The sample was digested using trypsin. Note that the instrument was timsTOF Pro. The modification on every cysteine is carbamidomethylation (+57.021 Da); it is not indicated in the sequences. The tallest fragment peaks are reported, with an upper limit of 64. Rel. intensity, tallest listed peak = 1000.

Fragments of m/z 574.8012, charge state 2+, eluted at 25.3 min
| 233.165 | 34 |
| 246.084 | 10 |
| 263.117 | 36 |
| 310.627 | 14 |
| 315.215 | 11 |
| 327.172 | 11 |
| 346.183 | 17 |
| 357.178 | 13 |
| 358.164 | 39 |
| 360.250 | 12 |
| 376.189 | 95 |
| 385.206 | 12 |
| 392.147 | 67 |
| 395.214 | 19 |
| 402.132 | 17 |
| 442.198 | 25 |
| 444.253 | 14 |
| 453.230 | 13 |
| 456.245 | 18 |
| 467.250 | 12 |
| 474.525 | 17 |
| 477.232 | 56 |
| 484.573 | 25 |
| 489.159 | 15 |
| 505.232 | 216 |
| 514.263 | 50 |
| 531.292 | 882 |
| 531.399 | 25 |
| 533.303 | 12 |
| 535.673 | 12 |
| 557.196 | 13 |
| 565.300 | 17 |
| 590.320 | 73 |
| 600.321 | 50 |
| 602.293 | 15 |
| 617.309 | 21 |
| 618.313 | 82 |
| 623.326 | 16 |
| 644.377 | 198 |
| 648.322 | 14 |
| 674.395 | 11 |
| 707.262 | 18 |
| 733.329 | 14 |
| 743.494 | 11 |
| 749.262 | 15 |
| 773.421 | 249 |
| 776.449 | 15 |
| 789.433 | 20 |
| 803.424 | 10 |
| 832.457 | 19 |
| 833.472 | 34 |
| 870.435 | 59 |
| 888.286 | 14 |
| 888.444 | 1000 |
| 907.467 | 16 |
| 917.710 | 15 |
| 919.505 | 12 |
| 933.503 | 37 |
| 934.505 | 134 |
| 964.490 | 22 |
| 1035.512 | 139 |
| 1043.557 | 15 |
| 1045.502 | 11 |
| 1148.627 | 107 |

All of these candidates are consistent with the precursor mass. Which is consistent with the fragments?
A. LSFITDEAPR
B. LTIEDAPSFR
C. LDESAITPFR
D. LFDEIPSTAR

Final answer: D, LFDEIPSTAR. A count of matched b and y ions gives 1 for A, 1 for B, 2 for C and 8 for D.

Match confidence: very strong
Peak identities: 531.292 = y5; 644.377 = y6 +I; 773.421 = y7 +E; 888.444 = y8 +D; 1035.512 = y9 +F; 376.189 = b3 +LFD; 505.232 = b4 +E; 618.313 = b5 +I; 514.263 = y5-NH3; 870.435 = y8-H2O; 233.165 = a2; 590.320 = a5; 357.178 = int(PSTA); 358.164 = int(DEI); 392.147 = int(FDE)